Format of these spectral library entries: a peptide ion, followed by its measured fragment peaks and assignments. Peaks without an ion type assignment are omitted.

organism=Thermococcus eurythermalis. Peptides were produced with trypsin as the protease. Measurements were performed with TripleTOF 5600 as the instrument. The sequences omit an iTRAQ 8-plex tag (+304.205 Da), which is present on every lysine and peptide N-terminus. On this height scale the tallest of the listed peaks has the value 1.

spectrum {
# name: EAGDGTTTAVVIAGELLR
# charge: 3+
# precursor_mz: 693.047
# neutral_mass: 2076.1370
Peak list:
175.120	0.40 [y1]
562.309	0.29 [b3]
587.341	1.00 [y5]
658.391	0.53 [y6]
771.459	0.42 [y7]
835.416	0.21 [b6]
870.533	0.63 [y8]
969.603	0.32 [y9]
1040.647	0.26 [y10]
1090.527	0.34 [b9-18]
1108.554	0.17 [b9]
}
Reliability: near certain, 99%